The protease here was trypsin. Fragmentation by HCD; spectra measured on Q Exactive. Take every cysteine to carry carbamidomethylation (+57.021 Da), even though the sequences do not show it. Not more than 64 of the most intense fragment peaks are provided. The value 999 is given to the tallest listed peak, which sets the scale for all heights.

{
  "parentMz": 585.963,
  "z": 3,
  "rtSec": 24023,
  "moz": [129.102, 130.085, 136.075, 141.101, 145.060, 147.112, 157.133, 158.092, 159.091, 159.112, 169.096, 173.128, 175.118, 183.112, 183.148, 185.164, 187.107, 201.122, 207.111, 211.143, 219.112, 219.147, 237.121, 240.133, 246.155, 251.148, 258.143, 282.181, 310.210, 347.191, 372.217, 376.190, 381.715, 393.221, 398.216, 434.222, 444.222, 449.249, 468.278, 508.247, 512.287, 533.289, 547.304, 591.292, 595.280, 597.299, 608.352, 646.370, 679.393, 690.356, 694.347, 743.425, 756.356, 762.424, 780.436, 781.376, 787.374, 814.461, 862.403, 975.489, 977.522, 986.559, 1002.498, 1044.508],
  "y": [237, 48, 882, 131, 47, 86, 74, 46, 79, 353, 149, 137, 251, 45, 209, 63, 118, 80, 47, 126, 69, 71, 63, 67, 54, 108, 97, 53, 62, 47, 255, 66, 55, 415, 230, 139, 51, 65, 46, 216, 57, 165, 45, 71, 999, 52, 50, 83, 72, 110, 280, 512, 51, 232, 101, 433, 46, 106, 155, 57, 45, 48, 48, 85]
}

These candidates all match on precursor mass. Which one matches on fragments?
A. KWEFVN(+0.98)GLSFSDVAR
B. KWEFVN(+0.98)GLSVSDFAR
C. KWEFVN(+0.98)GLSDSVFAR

B, that is, KWEFVN(+0.98)GLSVSDFAR. In terms of matched b and y ions, the counts are 10 for A, 13 for B and 11 for C.

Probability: 95%
Ions assigned:
175.12	y1
246.16	y2
393.22	y3
508.25	y4
595.28	y5
694.35	y6
781.38	y7
158.09	b2(2+)
444.22	b3
591.29	b4
690.36	b5
862.40	b7
975.49	b8
787.37	b6-H2O
1044.51	b9-H2O
240.13	int. GLS-H2O
258.14	int. GLS
159.09	imm(W)